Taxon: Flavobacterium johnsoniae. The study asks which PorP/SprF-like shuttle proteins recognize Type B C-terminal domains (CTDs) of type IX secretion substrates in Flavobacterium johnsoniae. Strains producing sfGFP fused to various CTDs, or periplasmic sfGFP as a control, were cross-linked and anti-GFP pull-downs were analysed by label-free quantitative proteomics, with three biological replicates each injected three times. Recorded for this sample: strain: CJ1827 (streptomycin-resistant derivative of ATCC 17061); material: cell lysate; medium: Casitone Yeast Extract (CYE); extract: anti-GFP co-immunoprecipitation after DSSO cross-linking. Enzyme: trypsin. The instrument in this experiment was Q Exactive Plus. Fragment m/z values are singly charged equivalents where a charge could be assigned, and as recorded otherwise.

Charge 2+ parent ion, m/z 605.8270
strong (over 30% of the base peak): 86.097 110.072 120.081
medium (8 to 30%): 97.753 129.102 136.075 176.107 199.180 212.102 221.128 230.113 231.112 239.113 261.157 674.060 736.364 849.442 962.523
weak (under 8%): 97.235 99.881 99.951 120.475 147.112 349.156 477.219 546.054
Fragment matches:
147.112,y1 +K
261.157,y2 +N
736.364,y6
849.442,y7 +L
962.523,y8 +I
129.102,y1-H2O
231.112,b2-H2O
221.128,a2
86.097,immonium L/I
120.081,immonium F
Ranking:
#1 FTILEAFQNK	0.99
Modifications: none
Calculated mass: 1209.6394 Da
Error: +0.1 ppm
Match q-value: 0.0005
From protein: beta-glucosidase (SAMN05444388_101370, A0A1M5GE14)
Residues: 461-470
Protein's organism: Flavobacterium johnsoniae